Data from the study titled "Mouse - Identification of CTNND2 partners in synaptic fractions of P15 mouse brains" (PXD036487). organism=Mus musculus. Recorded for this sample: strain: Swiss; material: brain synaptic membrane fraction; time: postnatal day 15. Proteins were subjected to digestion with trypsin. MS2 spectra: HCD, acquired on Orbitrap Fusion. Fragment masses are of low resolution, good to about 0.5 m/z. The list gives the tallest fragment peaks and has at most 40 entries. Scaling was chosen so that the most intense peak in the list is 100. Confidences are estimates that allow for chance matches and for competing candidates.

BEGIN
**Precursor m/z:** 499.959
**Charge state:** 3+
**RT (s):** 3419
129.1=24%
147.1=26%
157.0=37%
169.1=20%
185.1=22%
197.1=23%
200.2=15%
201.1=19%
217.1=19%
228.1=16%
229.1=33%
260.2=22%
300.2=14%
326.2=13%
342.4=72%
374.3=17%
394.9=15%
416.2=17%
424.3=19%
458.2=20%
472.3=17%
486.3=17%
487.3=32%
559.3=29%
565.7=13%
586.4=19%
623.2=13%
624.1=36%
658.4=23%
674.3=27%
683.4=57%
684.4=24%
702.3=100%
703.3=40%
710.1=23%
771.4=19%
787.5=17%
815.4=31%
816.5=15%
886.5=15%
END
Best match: SELRSEIPVINLK
How sure: confident
Formula: C66H116N18O21; Theoretical neutral mass: 1496.8562 Da; Matched intensity: 50%; Cleavages seen: 9 of 12; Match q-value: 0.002; Species: Mus musculus; Neutral mass: 1496.855 Da; Order not fixed by the main ion series: S1-E2, L3-R4, S5-E6
Ions assigned:
| m/z | ion |
|---|---|
| 147.1 | y1 |
| 260.2 | y2 |
| 374.3 | y3 |
| 487.3 | y4 |
| 586.4 | y5 |
| 683.4 | y6 |
| 342.4 | y6 2+ |
| 217.1 | b2 |
| 486.3 | b4 |
| 702.3 | b6 |
| 815.4 | b7 |
| 129.1 | y1-H2O |
| 684.4 | y6 13C |
| 703.3 | b6 13C |
| 816.5 | b7 13C |